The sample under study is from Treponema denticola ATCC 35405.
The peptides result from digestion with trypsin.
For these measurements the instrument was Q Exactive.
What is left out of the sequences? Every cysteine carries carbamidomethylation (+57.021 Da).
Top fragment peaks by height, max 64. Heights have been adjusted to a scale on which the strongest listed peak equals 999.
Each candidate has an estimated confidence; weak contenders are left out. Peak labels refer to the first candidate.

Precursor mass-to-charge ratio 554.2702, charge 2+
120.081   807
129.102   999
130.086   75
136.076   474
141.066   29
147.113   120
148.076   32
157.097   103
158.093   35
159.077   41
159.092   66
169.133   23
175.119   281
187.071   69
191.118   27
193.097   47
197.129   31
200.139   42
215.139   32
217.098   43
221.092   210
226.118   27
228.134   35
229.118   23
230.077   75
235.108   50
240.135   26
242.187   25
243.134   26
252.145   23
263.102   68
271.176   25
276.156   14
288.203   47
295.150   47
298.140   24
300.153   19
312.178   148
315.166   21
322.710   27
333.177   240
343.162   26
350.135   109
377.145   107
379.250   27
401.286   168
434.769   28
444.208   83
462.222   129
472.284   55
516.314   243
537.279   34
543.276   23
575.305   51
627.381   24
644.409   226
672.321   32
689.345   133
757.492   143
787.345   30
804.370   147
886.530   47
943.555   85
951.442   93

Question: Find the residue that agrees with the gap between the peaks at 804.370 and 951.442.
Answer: The gap is 147.072, which matches phenylalanine (F), residue mass 147.068.

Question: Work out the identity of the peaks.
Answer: 120.081 = imm F, 129.102 = a2, 130.086 = y1-NH3, 147.113 = y1, 157.097 = b2, 159.077 = int EG-CO, 187.071 = int EG, 200.139 = int NL-CO, 215.139 = int LE-CO, 228.134 = int NL, 230.077 = int DN, 235.108 = int FD-CO, 243.134 = int LE, 263.102 = int FD, 276.156 = y2, 300.153 = int LEG, 315.166 = y3-H2O, 333.177 = y3, 343.162 = int DNL, 377.145 = int FDN, 444.208 = y4-H2O, 462.222 = y4, 575.305 = y5, 672.321 = y6-NH3, 689.345 = y6, 787.345 = y7-NH3, 804.370 = y7, 951.442 = y8

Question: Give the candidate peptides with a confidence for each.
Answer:
1. GVFDNLEGEK | 0.99
Looks chimeric with: YGELKDILR (2+, m/z 553.81): 175.119 = y1, 221.092 = b2, 288.203 = y2, 350.135 = b3, 401.286 = y3, 516.314 = y4, 644.409 = y5, 757.492 = y6, 943.555 = y8